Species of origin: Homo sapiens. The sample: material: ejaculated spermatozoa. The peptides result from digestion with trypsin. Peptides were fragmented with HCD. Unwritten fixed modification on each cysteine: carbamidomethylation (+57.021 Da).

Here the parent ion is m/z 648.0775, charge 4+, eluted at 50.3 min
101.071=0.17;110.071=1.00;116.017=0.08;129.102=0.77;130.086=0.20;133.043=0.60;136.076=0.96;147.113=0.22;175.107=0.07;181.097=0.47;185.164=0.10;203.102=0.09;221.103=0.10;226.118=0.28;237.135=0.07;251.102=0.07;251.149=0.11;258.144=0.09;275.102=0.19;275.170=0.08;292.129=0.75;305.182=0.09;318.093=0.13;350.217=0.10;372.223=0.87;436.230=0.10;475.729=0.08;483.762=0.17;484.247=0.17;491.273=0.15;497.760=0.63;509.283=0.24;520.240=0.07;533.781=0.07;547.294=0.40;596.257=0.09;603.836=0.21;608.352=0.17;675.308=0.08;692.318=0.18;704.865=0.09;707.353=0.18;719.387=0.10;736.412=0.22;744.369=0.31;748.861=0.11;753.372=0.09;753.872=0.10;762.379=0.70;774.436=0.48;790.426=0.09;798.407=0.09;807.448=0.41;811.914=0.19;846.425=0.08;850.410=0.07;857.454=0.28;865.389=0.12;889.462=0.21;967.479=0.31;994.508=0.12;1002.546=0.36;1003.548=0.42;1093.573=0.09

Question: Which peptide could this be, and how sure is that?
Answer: KLQCVDLHVISN(deam)DVCAQVHPQK (very strong, 99%)

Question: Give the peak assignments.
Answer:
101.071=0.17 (Q immonium);110.071=1.00 (H immonium);116.017=0.08 (?);129.102=0.77 (y1-H2O);130.086=0.20 (y1-NH3);133.043=0.60 (C(cam) immonium);136.076=0.96 (?);147.113=0.22 (y1);175.107=0.07 (?);181.097=0.47 (?);185.164=0.10 (?);203.102=0.09 (?);221.103=0.10 (?);226.118=0.28 (PQ internal);237.135=0.07 (HV internal);251.102=0.07 (?);251.149=0.11 (LH internal);258.144=0.09 (y2-NH3);275.102=0.19 (?);275.170=0.08 (y2);292.129=0.75 (?);305.182=0.09 (?);318.093=0.13 (SN(deam)D internal);350.217=0.10 (LHV internal);372.223=0.87 (y3);436.230=0.10 (AQVH internal);475.729=0.08 (y8-NH3++);483.762=0.17 (?);484.247=0.17 (y8++);491.273=0.15 (y4-H2O);497.760=0.63 (b8++);509.283=0.24 (y4);520.240=0.07 (?);533.781=0.07 (y9++);547.294=0.40 (b9++);596.257=0.09 (?);603.836=0.21 (b10++);608.352=0.17 (y5);675.308=0.08 (?);692.318=0.18 (y12++);704.865=0.09 (b12++);707.353=0.18 (?);719.387=0.10 (y6-NH3);736.412=0.22 (y6);744.369=0.31 (b6);748.861=0.11 (y13++);753.372=0.09 (b13-H2O++);753.872=0.10 (b13-NH3++);762.379=0.70 (b13++);774.436=0.48 (?);790.426=0.09 (y7-NH3);798.407=0.09 (?);807.448=0.41 (y7);811.914=0.19 (b14++);846.425=0.08 (?);850.410=0.07 (?);857.454=0.28 (b7);865.389=0.12 (?);889.462=0.21 (?);967.479=0.31 (y8);994.508=0.12 (b8);1002.546=0.36 (?);1003.548=0.42 (?);1093.573=0.09 (b9)

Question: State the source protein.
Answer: Prostate-specific antigen (KLK3, P07288), residues 170 to 191.

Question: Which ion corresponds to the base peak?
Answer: Peak m/z 110.071 -> H immonium: the immonium ion of histidine.